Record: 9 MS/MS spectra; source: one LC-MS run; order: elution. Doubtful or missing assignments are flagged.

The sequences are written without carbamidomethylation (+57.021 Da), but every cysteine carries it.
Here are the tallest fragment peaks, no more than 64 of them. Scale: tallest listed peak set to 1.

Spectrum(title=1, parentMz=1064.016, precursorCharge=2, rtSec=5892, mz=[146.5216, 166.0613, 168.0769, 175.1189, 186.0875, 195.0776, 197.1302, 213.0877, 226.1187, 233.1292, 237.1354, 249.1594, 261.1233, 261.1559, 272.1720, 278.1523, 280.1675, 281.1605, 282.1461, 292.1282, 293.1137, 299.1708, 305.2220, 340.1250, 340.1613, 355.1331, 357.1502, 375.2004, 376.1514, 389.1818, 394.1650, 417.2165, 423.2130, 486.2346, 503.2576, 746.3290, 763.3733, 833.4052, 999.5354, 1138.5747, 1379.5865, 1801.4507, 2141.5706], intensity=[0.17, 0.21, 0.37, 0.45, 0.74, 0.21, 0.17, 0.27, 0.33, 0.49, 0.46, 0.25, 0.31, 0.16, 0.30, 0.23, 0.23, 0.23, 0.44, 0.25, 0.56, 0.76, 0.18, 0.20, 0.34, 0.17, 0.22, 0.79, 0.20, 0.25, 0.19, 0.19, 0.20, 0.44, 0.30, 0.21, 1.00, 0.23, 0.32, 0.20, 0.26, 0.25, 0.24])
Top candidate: QGLYETLQQTSNPYQGGNK with an M+1 precursor
Reliability: moderate
Other contenders: QGLYETLQQTSN(+0.98)PYQGGNK, very low; QGLYETLQ(+0.98)QTSNPYQGGNK, very low
Organism: Chlamydomonas reinhardtii
Peaks accounted for, assuming the first: {"763.3733": "y7", "375.2004": "y4", "299.1708": "b3", "186.0875": "b2", "282.1461": "b3-NH3", "486.2346": "y5-NH3", "168.0769": "b2-H2O", "503.2576": "y5", "389.1818": "internal-PYQ", "281.1605": "b3-H2O", "357.1502": "internal-QGGN", "261.1559": "y2"}

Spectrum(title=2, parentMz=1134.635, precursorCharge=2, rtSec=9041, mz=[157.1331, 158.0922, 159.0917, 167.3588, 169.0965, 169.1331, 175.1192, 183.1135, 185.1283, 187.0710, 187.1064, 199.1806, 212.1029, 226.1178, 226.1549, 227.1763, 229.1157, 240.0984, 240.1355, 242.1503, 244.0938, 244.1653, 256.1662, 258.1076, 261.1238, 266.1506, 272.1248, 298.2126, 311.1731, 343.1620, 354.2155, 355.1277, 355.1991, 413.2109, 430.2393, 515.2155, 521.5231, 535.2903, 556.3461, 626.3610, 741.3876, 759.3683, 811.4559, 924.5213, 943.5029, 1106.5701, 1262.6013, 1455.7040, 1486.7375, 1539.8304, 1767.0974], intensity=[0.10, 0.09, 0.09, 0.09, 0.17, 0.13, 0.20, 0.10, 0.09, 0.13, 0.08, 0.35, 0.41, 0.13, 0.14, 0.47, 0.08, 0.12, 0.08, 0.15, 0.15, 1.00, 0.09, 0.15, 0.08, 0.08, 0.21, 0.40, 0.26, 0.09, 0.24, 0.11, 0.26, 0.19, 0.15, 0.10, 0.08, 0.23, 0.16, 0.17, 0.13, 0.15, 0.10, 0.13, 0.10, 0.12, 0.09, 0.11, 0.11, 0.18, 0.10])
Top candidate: LLAAEQDVGAMKEELIALQPK with an M+1 precursor
Reliability: high
Backbone bonds with an ion: 6 of 20
Organism: Chlamydomonas reinhardtii
Peaks accounted for: {"244.1653": "y2", "227.1763": "b2", "298.2126": "b3", "199.1806": "a2", "355.1991": "y3-NH3", "354.2155": "y3-H2O", "272.1248": "internal-AAE", "626.3610": "b6", "556.3461": "y5", "226.1549": "y2-H2O", "741.3876": "b7", "343.1620": "internal-QDV", "256.1662": "internal-LAA"}

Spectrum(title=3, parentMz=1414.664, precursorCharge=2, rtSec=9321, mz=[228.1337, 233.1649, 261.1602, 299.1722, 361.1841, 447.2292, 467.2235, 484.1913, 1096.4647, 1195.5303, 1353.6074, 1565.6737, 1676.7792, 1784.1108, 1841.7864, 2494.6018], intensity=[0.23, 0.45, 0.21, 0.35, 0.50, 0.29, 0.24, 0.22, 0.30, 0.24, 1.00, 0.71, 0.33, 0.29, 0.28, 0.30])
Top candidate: IFEGINALEFQPDGTVTAMSSEEGER with an M+1 precursor
Reliability: low
Other contenders: IFEGINALEFQ(+0.98)PDGTVTAMSSEEGER, low; IFEGIN(+0.98)ALEFQPDGTVTAMSSEEGER, very low
Organism: Chlamydomonas reinhardtii
Peaks accounted for, assuming the first: {"1353.6074": "y13", "1565.6737": "y15", "361.1841": "y3", "233.1649": "a2", "299.1722": "internal-INA", "1096.4647": "y10", "447.2292": "b4", "1195.5303": "y11", "228.1337": "internal-IN", "261.1602": "b2"}

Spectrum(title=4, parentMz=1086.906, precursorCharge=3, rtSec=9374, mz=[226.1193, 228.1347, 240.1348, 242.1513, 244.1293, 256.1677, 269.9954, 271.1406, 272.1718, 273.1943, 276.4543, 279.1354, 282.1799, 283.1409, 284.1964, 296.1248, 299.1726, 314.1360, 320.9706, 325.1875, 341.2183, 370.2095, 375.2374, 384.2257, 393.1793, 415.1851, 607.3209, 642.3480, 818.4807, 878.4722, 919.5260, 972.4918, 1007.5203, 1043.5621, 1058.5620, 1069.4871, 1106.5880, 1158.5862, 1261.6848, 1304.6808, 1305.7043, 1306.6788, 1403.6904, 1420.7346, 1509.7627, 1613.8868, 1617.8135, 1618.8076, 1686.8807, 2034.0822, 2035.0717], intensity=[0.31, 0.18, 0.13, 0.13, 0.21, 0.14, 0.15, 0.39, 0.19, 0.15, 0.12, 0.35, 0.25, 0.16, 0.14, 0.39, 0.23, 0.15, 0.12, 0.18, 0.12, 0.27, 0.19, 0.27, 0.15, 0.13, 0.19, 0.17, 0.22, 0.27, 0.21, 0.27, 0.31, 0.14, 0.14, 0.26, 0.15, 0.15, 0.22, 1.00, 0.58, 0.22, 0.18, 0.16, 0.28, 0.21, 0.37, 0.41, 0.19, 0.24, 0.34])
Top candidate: DKTEALRVDEAVLSIPTDPTVEGTLSPTFR with an M+1 precursor
Reliability: low
Peaks accounted for: {"1304.6808": "y12", "1618.8076": "y15+i", "296.1248": "internal-PTD-H2O", "1617.8135": "y15", "1007.5203": "y9", "226.1193": "b2-H2O", "878.4722": "y8", "244.1293": "b2", "607.3209": "y5", "314.1360": "internal-PTD", "1106.5880": "y10", "284.1964": "internal-AVL", "415.1851": "internal-VDEA"}

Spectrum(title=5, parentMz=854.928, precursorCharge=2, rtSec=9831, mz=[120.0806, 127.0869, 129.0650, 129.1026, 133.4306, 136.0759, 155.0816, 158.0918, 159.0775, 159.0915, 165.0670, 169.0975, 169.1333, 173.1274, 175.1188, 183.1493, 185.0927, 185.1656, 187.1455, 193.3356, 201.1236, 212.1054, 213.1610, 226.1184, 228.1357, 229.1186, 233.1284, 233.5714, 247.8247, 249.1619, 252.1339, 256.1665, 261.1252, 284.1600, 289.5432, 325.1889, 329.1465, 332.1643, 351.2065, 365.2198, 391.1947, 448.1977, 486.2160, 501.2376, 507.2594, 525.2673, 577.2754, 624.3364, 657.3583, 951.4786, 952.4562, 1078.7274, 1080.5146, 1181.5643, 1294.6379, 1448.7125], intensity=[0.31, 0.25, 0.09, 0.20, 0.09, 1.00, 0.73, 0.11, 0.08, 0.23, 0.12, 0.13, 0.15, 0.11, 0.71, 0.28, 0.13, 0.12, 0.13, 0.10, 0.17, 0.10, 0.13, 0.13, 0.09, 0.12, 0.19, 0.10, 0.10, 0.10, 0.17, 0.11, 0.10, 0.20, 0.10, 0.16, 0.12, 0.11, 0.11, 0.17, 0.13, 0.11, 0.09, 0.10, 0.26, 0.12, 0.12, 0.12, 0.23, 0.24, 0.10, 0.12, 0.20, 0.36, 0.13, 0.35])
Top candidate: YPGPLTELNFWSER
Reliability: very high
Backbone bonds with an ion: 8 of 13
Peaks accounted for: {"136.0759": "imm(Y)", "155.0816": "internal-PG", "175.1188": "y1", "1181.5643": "y9", "1448.7125": "y12", "120.0806": "imm(F)", "127.0869": "internal-PG-CO", "951.4786": "y7", "159.0915": "imm(W)", "1080.5146": "y8", "233.1284": "a2", "365.2198": "internal-PGPL", "252.1339": "internal-PGP", "1294.6379": "y10", "391.1947": "y3", "577.2754": "y4", "158.0918": "y1-NH3", "448.1977": "internal-NFW", "261.1252": "b2", "228.1357": "internal-LN"}

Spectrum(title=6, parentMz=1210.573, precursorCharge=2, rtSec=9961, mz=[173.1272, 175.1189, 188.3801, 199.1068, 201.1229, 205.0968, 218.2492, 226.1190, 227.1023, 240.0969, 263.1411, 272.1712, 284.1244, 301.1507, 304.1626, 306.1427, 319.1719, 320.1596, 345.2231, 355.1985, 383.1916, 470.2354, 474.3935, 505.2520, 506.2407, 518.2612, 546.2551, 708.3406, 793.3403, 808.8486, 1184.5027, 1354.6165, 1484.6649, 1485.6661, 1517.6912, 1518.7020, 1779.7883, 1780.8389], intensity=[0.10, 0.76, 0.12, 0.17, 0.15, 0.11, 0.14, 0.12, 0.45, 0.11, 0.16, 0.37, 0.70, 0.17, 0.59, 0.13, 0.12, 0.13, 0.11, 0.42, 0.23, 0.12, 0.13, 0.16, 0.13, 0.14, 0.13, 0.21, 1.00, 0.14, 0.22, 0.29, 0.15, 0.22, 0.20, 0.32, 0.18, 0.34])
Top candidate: EGAPEGVYVYGLYLDGCAWSGR with an M+1 precursor
Reliability: high
Backbone bonds with an ion: 7 of 21
Organism: Chlamydomonas reinhardtii
Peaks accounted for: {"793.3403": "y7", "175.1189": "y1", "284.1244": "internal-PEG", "1518.7020": "y13+i", "1354.6165": "y12", "383.1916": "internal-PEGV", "1184.5027": "y10", "1517.6912": "y13", "505.2520": "y4", "546.2551": "internal-PEGVY", "320.1596": "internal-GVY", "226.1190": "internal-GAP", "319.1719": "y3", "240.0969": "b3-H2O"}

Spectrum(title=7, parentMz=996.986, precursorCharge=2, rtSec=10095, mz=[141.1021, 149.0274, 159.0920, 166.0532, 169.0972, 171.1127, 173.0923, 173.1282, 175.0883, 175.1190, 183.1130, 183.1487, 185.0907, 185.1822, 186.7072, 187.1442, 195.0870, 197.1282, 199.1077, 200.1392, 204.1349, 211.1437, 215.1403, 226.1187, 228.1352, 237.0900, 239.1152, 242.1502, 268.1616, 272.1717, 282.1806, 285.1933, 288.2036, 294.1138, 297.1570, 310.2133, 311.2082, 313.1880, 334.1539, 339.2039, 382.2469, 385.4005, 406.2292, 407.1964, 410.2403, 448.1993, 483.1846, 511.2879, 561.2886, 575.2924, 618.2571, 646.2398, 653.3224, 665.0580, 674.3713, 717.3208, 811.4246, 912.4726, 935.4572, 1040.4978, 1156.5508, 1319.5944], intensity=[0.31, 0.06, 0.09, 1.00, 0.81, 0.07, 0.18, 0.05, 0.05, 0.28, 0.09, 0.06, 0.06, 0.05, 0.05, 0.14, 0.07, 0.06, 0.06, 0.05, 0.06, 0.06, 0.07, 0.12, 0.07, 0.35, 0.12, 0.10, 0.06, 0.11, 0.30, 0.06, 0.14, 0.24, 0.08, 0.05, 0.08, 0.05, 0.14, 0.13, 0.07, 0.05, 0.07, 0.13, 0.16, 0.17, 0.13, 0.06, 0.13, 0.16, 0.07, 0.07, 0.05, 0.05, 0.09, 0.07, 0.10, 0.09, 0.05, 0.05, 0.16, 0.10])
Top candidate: FWNLLHTEDYVPALGAM(+15.99)
Reliability: very high
Backbone bonds with an ion: 13 of 16
Peaks accounted for: {"166.0532": "y1", "237.0900": "y2", "282.1806": "internal-PAL", "294.1138": "y3", "173.0923": "y2-CH4SO", "448.1993": "b3", "575.2924": "y6", "410.2403": "internal-PALGA", "1156.5508": "b9", "334.1539": "b2", "483.1846": "internal-HTED", "407.1964": "y4", "339.2039": "internal-PALG", "561.2886": "b4", "242.1502": "internal-ALG", "811.4246": "b6", "1319.5944": "b10", "159.0920": "imm(W)", "674.3713": "b5", "912.4726": "b7", "511.2879": "y6-CH4SO", "313.1880": "internal-ALGA"}

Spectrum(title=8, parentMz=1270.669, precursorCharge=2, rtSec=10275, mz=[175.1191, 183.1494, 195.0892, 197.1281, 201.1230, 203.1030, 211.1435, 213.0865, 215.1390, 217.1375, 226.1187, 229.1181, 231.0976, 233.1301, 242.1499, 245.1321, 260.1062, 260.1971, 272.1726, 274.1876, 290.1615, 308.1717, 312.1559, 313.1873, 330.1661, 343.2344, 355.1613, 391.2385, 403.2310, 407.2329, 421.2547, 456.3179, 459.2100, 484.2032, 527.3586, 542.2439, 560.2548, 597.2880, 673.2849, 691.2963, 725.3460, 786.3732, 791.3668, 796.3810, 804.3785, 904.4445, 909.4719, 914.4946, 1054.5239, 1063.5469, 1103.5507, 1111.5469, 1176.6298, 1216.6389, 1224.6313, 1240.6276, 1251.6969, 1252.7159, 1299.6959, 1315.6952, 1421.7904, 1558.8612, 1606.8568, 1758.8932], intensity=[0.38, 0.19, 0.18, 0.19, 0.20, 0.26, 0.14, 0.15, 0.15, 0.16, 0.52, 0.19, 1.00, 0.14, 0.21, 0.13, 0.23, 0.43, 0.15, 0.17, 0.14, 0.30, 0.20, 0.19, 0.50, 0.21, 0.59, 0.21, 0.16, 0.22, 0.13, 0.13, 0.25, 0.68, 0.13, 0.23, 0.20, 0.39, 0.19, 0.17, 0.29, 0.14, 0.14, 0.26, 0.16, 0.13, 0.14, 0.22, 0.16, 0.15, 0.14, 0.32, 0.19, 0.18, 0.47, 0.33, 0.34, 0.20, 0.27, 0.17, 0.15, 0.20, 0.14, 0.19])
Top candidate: TEVETMLLHGLPQEELQALM(+15.99)LK with an M+1 precursor
Reliability: very high
Backbone bonds with an ion: 11 of 21
Peaks accounted for: {"231.0976": "b2", "484.2032": "internal-PQEE", "355.1613": "internal-PQE", "330.1661": "b3", "1224.6313": "b11", "260.1971": "y2", "597.2880": "internal-PQEEL", "1251.6969": "y11-CH4SO", "1111.5469": "b10", "308.1717": "internal-LHG", "725.3460": "internal-PQEELQ", "203.1030": "a2", "459.2100": "b4", "542.2439": "b5-H2O", "407.2329": "y3", "343.2344": "y3-CH4SO", "1558.8612": "y14-CH4SO", "312.1559": "b3-H2O", "560.2548": "b5", "313.1873": "internal-LQA", "673.2849": "b6-H2O", "1315.6952": "y11", "691.2963": "b6", "1054.5239": "b9", "804.3785": "b7", "213.0865": "b2-H2O", "786.3732": "b7-H2O", "421.2547": "internal-LLHG", "456.3179": "y4-CH4SO", "527.3586": "y5-CH4SO"}

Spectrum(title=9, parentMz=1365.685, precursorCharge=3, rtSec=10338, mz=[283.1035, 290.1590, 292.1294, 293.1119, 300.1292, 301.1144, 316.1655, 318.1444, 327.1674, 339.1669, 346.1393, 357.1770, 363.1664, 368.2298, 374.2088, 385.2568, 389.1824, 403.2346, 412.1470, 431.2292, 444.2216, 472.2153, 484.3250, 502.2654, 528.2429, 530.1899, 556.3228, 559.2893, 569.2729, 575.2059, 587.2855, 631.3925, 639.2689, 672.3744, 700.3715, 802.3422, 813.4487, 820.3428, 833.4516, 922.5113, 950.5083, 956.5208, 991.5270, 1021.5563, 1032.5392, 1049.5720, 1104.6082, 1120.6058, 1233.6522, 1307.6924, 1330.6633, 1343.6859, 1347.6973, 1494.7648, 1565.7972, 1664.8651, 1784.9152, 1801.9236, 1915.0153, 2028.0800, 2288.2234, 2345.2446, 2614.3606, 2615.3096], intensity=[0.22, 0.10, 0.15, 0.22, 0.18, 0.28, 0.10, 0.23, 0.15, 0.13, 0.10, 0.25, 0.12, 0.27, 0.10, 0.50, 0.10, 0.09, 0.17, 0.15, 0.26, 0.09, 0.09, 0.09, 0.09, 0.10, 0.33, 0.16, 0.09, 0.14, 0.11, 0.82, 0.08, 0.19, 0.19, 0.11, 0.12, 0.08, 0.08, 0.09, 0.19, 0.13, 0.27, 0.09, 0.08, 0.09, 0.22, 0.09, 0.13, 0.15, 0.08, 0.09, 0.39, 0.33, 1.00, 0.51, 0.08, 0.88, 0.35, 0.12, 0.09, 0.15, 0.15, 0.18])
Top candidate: DLQNGQ(+0.98)YEVQYAAPTAGPYLIHVAFNELGTSDFVPIR
Reliability: low
Other contenders: DLQNGQYEVQYAAPTAGPYLIHVAFNELGTSDFVPIR with an M+1 precursor, very low; DLQN(+0.98)GQYEVQYAAPTAGPYLIHVAFNELGTSDFVPIR, very low
Peaks accounted for, assuming the first: {"1565.7972": "y14", "1801.9236": "y16", "631.3925": "y5", "1664.8651": "y15", "385.2568": "y3", "1347.6973": "y12", "1915.0153": "y17", "1494.7648": "y13", "301.1144": "internal-NGQ(+0.98)", "368.2298": "y3-NH3", "991.5270": "y9", "357.1770": "b3", "318.1444": "internal-GPY", "1104.6082": "y10", "293.1119": "internal-Q(+0.98)Y", "300.1292": "internal-QNG", "1307.6924": "y24²⁺", "327.1674": "internal-PTAG", "292.1294": "internal-QY", "2345.2446": "y21", "431.2292": "internal-GPYL", "2614.3606": "y24", "339.1669": "b3-H2O", "1233.6522": "y11", "363.1664": "internal-QYA", "2028.0800": "y18", "587.2855": "internal-PTAGPY", "802.3422": "b7-H2O", "374.2088": "internal-PYL", "389.1824": "internal-AGPY", "2288.2234": "y20", "528.2429": "b5", "484.3250": "y4", "1330.6633": "y12-NH3", "1784.9152": "y16-NH3", "639.2689": "b6-H2O", "820.3428": "b7", "833.4516": "y7"}

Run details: Organism: Chlamydomonas reinhardtii. The study characterises the ciliary glycocalyx of Chlamydomonas reinhardtii, whose main component is the mucin-like glycoprotein FMG1B, using cryo-EM, cryo-ET and proteomics, and compares wild type with fmg1b and fmg1a-fmg1b mutants. The runs deposited here are in-source CID LC-MS/MS analyses of isolated cilia from the wild-type strain, used to identify N-glycosites of FMG1B. Conditions of this sample: strain: M32; genotype: wild type; material: isolated cilia. Proteolysis: trypsin. The peptide ions were fragmented by HCD; the mass spectrometer was Q Exactive HF.